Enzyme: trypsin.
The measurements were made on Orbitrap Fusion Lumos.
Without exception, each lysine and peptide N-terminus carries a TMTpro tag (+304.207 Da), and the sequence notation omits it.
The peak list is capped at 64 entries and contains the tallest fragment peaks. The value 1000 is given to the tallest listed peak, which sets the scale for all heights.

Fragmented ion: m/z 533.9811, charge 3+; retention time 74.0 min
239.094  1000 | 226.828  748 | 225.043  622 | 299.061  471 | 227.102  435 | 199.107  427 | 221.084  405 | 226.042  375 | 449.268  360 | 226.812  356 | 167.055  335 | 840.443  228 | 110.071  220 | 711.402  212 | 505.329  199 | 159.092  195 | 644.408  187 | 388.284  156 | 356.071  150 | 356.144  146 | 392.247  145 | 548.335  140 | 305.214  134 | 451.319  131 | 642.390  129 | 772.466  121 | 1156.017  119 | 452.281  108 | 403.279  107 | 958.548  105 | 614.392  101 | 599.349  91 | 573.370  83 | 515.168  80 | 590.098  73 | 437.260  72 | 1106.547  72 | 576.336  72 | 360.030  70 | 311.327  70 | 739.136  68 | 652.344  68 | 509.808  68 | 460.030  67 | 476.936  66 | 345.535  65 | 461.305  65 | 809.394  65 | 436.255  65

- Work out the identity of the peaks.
  m/z 110.071: H immonium
m/z 505.329: b2+
m/z 159.092: W immonium
m/z 644.408: y6+
m/z 392.247: b1+
m/z 305.214: cleaved tag
m/z 642.390: b3+
m/z 772.466: y7+
m/z 958.548: y8+
m/z 614.392: a3+
m/z 573.370: y5+

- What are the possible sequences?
  SLHWQALLTAR
Confidence: secure